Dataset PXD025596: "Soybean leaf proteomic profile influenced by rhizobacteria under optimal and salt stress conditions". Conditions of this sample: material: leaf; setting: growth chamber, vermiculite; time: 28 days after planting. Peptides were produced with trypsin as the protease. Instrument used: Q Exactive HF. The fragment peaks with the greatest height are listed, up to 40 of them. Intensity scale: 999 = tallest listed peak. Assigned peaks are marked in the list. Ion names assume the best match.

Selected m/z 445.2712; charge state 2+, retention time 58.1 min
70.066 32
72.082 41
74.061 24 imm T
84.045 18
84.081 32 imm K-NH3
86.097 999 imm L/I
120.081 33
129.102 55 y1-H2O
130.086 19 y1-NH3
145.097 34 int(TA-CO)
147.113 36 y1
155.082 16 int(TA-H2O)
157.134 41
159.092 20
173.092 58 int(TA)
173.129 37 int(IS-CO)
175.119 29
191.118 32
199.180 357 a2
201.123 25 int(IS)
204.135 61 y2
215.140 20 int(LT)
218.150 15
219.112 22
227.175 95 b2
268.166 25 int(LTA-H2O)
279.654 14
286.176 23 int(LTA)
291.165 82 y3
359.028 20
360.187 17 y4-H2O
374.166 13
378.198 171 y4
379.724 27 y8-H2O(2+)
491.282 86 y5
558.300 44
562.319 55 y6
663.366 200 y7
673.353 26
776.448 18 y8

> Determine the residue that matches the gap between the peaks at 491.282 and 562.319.
Gap 71.037: alanine (A), residue mass 71.037.

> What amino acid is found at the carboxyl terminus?
K, that is, lysine.

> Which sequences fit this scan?
1. LLTAISSGK: 0.99

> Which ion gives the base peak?
The peak at m/z 86.097 is the ion imm L/I, which here means the immonium ion of leucine or isoleucine.